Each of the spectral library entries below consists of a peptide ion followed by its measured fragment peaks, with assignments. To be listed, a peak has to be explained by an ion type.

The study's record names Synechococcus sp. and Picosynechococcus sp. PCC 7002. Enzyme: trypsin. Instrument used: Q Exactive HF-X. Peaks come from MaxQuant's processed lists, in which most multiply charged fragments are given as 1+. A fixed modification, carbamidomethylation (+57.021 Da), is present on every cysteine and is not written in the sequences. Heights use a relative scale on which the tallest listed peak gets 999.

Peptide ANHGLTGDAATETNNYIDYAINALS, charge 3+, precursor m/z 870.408
201.122	86	y2-18
203.102	45	internal TE-28
213.087	72	internal TE-18
216.097	53	internal TN
219.133	314	y2
228.134	262	internal IN
229.092	68	internal NN
231.097	105	internal TE
235.107	55	internal YA
251.103	61	internal DY-28
272.160	58	y3-18
279.096	107	internal DY
299.171	428	internal AIN
305.135	51	b3-18
323.145	124	b3
330.139	65	internal TNN
350.134	222	internal DYA
370.209	108	internal AINA
380.166	102	b4
386.203	56	y4-18
392.180	103	internal YID
463.218	171	internal IDYA
505.237	83	b11^2
577.265	94	b6-17
594.301	151	b6
766.345	361	b8
806.850	126	b16-18^2
809.383	60	a9
820.349	54	b9-17
837.383	683	b9
880.422	61	a10
891.391	94	b10-17
908.419	999	b10
991.453	409	b11-18
1009.467	297	b11
1046.957	107	b20^2
1120.500	154	b12-18
1138.509	427	b12
1196.040	67	b23^2
1221.539	205	b13-18
1239.556	110	b13
1353.591	140	b14
1449.623	265	b15-18
1467.639	303	b15
1613.679	203	b16-17
1630.698	549	b16
1725.765	164	b17-18
1743.787	156	b17
1840.797	547	b18-18
1858.811	383	b18
2021.868	107	b19
2074.901	470	b20-18
P(correct): 99%

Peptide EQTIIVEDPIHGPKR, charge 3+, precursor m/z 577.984
213.160	301	internal IV
215.138	339	internal TI
227.176	189	internal II
229.119	108	internal VE
240.097	546	b2-18
258.108	156	b2
328.221	132	internal TII
341.145	678	b3-18
400.267	154	y3
402.748	275	y7^2
454.232	130	b4-18
457.287	637	y4
574.312	291	y10^2
594.343	418	y5
630.849	124	y11^2
804.481	999	y7
919.506	212	y8
1048.553	474	y9
1147.615	207	y10
P(correct): 99%

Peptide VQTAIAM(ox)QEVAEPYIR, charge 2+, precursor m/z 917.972
211.107	163	b2-17
228.133	522	b2
286.173	111	internal TAI
311.171	187	b3-18
329.182	275	b3
382.208	178	b4-18
400.220	126	b4
548.319	999	y4
748.396	239	y6
847.465	214	y7
976.503	262	y8
1087.526	155	b10
1104.561	245	y9
1251.591	209	y10
1258.643	896	y11-64
1322.634	740	y11
1371.716	246	y12-64
1435.702	152	y12
P(correct): 99%